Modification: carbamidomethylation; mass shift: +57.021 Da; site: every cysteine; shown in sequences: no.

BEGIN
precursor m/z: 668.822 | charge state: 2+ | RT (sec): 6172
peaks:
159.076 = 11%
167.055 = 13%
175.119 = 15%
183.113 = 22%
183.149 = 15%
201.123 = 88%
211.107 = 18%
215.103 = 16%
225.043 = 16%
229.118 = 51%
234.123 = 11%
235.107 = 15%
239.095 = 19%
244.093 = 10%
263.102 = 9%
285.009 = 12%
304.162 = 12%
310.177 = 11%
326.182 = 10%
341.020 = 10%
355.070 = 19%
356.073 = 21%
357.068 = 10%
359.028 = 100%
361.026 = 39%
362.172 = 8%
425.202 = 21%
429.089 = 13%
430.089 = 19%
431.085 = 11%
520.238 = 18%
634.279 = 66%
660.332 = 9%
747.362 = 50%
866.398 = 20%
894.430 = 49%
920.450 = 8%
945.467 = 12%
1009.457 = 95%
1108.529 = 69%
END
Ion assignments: 175.119 (y1); 304.162 (y2); 520.238 (y4); 634.279 (y5); 747.362 (y6); 894.430 (y7); 1009.457 (y8); 1108.529 (y9); 229.118 (b2); 211.107 (b2-H2O); 310.177 (b3-H2O); 425.202 (b4-H2O); 201.123 (a2); 215.103 (int VD); 235.107 (int DF-CO); 263.102 (int DF); 362.172 (int VDF)
Possible peptides:
#1 EVVDFLNSEER, very strong
Mods: none; Molecular formula: C57H89N15O22; Intensity explained: 59%; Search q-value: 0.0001; From protein: PLD phosphodiesterase domain-containing protein (aq_1852, O67704)

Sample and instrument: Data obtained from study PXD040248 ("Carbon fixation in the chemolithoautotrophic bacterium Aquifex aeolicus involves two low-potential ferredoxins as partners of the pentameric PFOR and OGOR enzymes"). Sample: Aquifex aeolicus. Conditions of this sample: strain: VF5; material: cells; medium: SME mineral medium with thiosulfate under H2/CO2; time: late exponential phase; extract: total protein extract (5% SDS), S-Trap digestion. Protease used: trypsin. Which instrument and fragmentation? Q Exactive and HCD.